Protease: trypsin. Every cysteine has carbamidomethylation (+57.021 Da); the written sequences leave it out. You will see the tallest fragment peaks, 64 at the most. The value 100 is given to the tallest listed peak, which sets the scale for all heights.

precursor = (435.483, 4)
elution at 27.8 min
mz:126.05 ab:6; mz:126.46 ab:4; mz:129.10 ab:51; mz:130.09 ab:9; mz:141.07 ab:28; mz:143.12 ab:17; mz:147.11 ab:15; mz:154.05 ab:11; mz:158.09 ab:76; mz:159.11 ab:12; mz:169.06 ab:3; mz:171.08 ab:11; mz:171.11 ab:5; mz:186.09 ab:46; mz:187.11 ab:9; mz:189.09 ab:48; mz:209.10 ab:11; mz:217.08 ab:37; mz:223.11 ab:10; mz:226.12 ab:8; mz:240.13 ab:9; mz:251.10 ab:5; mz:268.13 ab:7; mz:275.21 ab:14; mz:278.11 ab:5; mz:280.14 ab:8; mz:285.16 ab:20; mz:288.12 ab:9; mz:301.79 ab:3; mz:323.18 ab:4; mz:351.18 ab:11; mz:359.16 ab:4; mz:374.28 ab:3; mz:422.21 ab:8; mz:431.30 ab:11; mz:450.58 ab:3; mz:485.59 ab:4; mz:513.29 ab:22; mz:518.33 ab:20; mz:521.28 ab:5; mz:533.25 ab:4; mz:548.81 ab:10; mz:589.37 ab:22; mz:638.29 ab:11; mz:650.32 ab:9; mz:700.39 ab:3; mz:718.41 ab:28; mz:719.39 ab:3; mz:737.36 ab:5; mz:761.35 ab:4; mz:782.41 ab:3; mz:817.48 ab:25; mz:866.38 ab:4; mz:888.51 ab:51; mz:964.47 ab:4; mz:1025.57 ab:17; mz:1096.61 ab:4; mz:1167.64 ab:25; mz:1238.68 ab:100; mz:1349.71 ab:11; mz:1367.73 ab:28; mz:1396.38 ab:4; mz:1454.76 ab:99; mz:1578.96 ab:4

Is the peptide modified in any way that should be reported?
None to report.

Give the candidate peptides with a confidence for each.
NAVSEAAAHAVEASGVKK 0.99

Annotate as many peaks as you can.
147.11 -> y1, 275.21 -> y2, 374.28 -> y3, 431.30 -> y4, 518.33 -> y5, 589.37 -> y6, 718.41 -> y7, 817.48 -> y8, 888.51 -> y9, 1025.57 -> y10, 513.29 -> y10 2+, 1096.61 -> y11, 548.81 -> y11 2+, 1167.64 -> y12, 1238.68 -> y13, 1367.73 -> y14, 1454.76 -> y15, 485.59 -> y15 3+, 186.09 -> b2, 285.16 -> b3, 129.10 -> y1-H2O, 130.09 -> y1-NH3, 700.39 -> y7-H2O, 1349.71 -> y14-H2O, 169.06 -> b2-NH3, 268.13 -> b3-NH3, 158.09 -> a2, 143.12 -> int AV-CO, 159.11 -> int VS-CO, 171.11 -> int AV, 187.11 -> int VS, 189.09 -> int SE-CO, 209.10 -> int AH, 217.08 -> int SE, 280.14 -> int AAH, 288.12 -> int SEA, 351.18 -> int AAAH, 359.16 -> int SEAA

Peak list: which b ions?
b2 and b3.

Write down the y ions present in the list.
y1, y2, y3, y4, y5, y6, y7, y8, y9, y10, y11, y12, y13, y14 and y15.

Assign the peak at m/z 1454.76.
The identity of the m/z 1454.76 peak is y15: the last 15 residues (SEAAAHAVEASGVKK), charge 1+.